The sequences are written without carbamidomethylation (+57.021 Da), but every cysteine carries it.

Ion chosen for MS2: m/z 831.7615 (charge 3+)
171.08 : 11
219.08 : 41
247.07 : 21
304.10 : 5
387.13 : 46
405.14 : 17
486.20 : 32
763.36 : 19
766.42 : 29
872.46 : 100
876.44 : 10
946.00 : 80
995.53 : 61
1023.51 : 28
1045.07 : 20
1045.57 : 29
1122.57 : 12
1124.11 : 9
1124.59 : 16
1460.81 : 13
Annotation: y7 = 763.36, y8 +L = 876.44, y9 +F = 1023.51, y10 +V = 1122.57, y13 +PLK = 1460.81, y14++ +A = 766.42, y16++ +PD = 872.46, y17++ +F = 946.00, y19++ +VV = 1045.07, y21++ +GT = 1124.11, b2 +DM = 247.07, b3 +G = 304.10, b4 +T = 405.14, b4-H2O = 387.13, b5-H2O = 486.20, a2 = 219.08, y19++ 13C = 1045.57
Plausible peptides:
  DMGTVVFPDAPLKVFLTASAEER (99%)
Mods: none | Calculated mass: 2492.2621 Da | Mass error: +0.2 ppm | Share of listed intensity explained: 85% | Bonds covered: 11 of 22 | Protein match: Cytidylate kinase (cmk, Q88M04) | Organism: Pseudomonas putida | Observed mass: 2492.263 Da | Residues whose order the peaks leave open: D1-M2, P8-D9, P11-K13, T17-R23

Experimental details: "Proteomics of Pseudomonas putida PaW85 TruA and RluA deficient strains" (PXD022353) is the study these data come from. Sample from Pseudomonas putida KT2440. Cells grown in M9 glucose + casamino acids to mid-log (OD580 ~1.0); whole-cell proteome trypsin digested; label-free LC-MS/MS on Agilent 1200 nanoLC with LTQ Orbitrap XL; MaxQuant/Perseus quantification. Experimental condition: strain: PaW85 (KT2440 isogenic); material: whole cells; genotype: truA deletion; medium: M9 glucose + casamino acids; time: mid-log phase. Protease: trypsin. Instrument | LTQ Orbitrap XL.